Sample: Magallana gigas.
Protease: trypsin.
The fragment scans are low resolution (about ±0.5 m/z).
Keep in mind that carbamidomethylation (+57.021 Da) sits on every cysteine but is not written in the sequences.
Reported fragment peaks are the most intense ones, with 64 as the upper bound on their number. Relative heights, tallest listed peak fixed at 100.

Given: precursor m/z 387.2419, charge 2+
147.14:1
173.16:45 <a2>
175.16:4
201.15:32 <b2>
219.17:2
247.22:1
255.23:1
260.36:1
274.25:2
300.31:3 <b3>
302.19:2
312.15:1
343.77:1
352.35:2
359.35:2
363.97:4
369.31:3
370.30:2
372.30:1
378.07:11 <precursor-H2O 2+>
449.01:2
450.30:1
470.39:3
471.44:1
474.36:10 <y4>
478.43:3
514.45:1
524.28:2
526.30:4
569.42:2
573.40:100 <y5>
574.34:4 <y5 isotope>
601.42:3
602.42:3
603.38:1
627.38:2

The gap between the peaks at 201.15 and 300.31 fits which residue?
That is a gap of 99.16, so it matches valine (V) (residue mass 99.07).

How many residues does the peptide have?
It contains 7 residues.

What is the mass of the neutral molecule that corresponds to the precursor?
772.469 Da, from (m/z − 1.00728) × 2.

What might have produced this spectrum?
SLVDVLK
Confidence: high